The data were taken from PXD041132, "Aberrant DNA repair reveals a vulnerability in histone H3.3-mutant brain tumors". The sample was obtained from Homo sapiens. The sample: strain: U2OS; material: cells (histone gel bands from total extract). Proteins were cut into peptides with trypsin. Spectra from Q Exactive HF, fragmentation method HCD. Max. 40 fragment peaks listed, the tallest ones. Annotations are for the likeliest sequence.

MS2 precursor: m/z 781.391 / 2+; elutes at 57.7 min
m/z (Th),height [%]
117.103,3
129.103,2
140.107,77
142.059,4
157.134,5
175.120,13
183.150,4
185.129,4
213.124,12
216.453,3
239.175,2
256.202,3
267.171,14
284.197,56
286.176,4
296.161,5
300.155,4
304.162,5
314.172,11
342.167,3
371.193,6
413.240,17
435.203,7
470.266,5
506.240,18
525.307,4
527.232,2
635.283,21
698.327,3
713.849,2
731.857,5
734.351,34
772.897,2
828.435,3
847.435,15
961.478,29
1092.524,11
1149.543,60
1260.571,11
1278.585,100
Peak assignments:
y1 175.120
y2 304.162
y3 435.203
y4 506.240
y5 635.283
y6 734.351
y7 847.435
y8 961.478
y9 1092.524
y10 1149.543
y11 1278.585
y12++ 731.857
b2 284.197
b3 413.240
b4 470.266
b7 828.435
y11-H2O 1260.571
b2-NH3 267.171
a2 256.202
int. K(prop)E-CO 286.176
int. K(prop)E-H2O 296.161
int. VEA 300.155
int. K(prop)E 314.172
int. K(prop)EG 371.193
Sequence: VK(prop)EGMNIVEAMER (prob. 90%)
Explained intensity: 78%
Cleavages seen: 12 of 12
Protein: Peptidyl-prolyl cis-trans isomerase A (PPIA, P62937)
Location: 132-144
Protein's organism: Homo sapiens
Stretches of unproven order: none